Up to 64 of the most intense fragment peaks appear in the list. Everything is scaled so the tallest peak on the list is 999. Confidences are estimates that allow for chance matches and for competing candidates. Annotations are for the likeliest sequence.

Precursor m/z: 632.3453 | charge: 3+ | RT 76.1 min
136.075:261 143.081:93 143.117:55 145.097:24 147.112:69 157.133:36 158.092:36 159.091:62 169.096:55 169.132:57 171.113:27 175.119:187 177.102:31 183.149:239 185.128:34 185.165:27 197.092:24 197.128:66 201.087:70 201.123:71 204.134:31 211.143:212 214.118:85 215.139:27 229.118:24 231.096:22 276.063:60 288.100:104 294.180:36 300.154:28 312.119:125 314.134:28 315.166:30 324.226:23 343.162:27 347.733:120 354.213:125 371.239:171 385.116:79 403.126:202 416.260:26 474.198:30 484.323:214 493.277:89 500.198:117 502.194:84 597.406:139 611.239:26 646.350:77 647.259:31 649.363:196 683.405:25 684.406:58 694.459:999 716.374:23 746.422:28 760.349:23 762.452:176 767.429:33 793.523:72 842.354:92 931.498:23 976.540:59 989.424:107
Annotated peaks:
| m/z | ion |
|---|---|
| 143.081 | b2 |
| 158.092 | y1-NH3 |
| 169.132 | int(VP-CO) |
| 175.119 | y1 |
| 183.149 | int(PL-CO) |
| 197.128 | int(VP) |
| 201.087 | int(AE) |
| 211.143 | int(PL) |
| 214.118 | b3 |
| 314.134 | int(PDT) |
| 315.166 | a4 |
| 324.226 | int(PLL) |
| 343.162 | b4 |
| 347.733 | y6²⁺ |
| 354.213 | y3-NH3 |
| 371.239 | y3 |
| 484.323 | y4 |
| 500.198 | int(PDTGE) |
| 597.406 | y5 |
| 694.459 | y6 |
| 793.523 | y7 |
| 842.354 | b9 |
| 989.424 | b10 |
ID: AAAEPDTGEFLVPLLPVR (99%)
Mods: none | Chemical formula: C87H139N21O26 | Calculated mass: 1894.0200 Da | Precursor error: -3.1 ppm | Intensity explained: 57% | Cleavages seen: 11 of 17 | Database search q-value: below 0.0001 | From protein: Uncharacterized protein (PTTT1_LOCUS40245, A0A8J9SBK4) | Residues: 164-181 | Taxon: Phaeodactylum tricornutum | Measured neutral mass: 1894.014 Da | Order taken from the database: P5-E9, P16-V17

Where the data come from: Organism: Phaeodactylum tricornutum. Recorded for this sample: material: cells. Protease for the digest: trypsin. The spectra were recorded on Q Exactive Plus.